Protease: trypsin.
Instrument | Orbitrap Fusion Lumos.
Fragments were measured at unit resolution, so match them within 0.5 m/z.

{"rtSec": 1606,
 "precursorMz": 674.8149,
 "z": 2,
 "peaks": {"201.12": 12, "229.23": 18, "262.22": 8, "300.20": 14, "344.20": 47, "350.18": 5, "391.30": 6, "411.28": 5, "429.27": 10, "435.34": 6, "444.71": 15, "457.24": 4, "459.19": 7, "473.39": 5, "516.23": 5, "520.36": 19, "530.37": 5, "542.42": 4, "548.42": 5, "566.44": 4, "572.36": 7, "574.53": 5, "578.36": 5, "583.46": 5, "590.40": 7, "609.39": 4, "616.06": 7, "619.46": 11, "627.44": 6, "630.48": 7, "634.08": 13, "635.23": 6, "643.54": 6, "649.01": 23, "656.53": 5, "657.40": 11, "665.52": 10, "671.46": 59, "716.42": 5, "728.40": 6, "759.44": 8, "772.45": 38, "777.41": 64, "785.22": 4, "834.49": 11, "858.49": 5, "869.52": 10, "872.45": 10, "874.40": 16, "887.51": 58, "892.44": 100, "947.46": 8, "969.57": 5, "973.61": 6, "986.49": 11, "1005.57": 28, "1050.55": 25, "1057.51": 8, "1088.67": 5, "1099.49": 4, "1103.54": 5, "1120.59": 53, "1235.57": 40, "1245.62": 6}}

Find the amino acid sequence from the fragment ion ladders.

The 2+ precursor ion, m/z 674.8149, has neutral mass 1347.615 Da.

y series, read from the C-terminus, starting from water plus a proton (19.018):
y2 262.22: +243.20 = a gap, perhaps D + K/Q, or E + N, or G + W, or R + S
y3 391.30: +129.08 = E
y4 520.36: +129.06 = E
y5 619.46: +99.10 = V
y7 777.41: +157.95 = a gap, perhaps A + S, or G + T
y8 892.44: +115.03 = D
y9 1005.57: +113.13 = L/I
y10 1120.59: +115.02 = D
y11 1235.57: +114.98 = D
Last y ion to MH+: 113.05 = L/I

b-ion series, N-terminus onward, starting at 1.007 (a proton):
b2 229.23: +228.22 = a gap, perhaps D + L/I, or E + V, or M + P, or N + N
b3 344.20: +114.97 = D
b4 457.24: +113.04 = L/I
b5 572.36: +115.12 = D

What the steps support is LDDLD[157.95]VEE[243.20]; they leave the rest open. L is written for L/I.

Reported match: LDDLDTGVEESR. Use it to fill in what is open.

TG weighs 158.069, for the gap of 157.95.
SR weighs 243.133, for the gap of 243.20.
Calculated mass 1347.615 Da; observed 1347.615 Da.

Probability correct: 99%
Peak annotations: 262.22 is y2, 391.30 is y3, 520.36 is y4, 619.46 is y5, 777.41 is y7, 892.44 is y8, 1005.57 is y9, 1120.59 is y10, 1235.57 is y11, 229.23 is b2, 344.20 is b3, 457.24 is b4, 572.36 is b5, 759.44 is y7-H2O, 874.40 is y8-H2O, 1103.54 is y10-NH3, 201.12 is a2, 429.27 is a4